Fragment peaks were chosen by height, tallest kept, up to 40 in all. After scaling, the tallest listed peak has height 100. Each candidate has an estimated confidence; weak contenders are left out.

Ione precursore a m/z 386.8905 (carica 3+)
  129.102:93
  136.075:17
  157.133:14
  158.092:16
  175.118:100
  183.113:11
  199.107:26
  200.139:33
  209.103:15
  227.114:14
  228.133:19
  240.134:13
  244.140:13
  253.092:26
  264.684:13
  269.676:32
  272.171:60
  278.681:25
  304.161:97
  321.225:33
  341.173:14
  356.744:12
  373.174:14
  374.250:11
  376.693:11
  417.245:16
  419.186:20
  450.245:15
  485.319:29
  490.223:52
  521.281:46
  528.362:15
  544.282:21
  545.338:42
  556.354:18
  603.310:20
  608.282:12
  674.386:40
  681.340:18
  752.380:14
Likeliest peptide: SRIKALADER, probability 98%
Formula: C48H87N17O16; Calculated monoisotopic mass: 1157.6517 Da; Precursor mass error: -1.7 ppm; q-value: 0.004; Residues the ladder does not order: S1-R2, I3-K4
What each peak is:
  129.102:93 unknown
  136.075:17 unknown
  157.133:14 unknown
  158.092:16 y1-17
  175.118:100 y1
  183.113:11 unknown
  199.107:26 unknown
  200.139:33 unknown
  209.103:15 unknown
  227.114:14 b2-17
  228.133:19 unknown
  240.134:13 unknown
  244.140:13 b2
  253.092:26 unknown
  264.684:13 unknown
  269.676:32 b5-18(2+)
  272.171:60 unknown
  278.681:25 b5(2+)
  304.161:97 y2
  321.225:33 unknown
  341.173:14 unknown
  356.744:12 unknown
  373.174:14 unknown
  374.250:11 unknown
  376.693:11 unknown
  417.245:16 unknown
  419.186:20 y3
  450.245:15 unknown
  485.319:29 b4
  490.223:52 y4
  521.281:46 unknown
  528.362:15 a5
  544.282:21 unknown
  545.338:42 unknown
  556.354:18 b5
  603.310:20 y5
  608.282:12 unknown
  674.386:40 unknown
  681.340:18 unknown
  752.380:14 unknown

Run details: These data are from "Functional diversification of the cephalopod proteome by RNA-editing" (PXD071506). The study's record names Homo sapiens and Doryteuthis pealeii. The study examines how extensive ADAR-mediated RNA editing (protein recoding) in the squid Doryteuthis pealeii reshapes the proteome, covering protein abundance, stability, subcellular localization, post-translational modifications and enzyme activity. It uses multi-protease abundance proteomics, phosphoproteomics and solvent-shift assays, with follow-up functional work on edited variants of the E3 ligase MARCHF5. The peptides come from proteins digested with trypsin. Instrument: Orbitrap Exploris 480, HCD.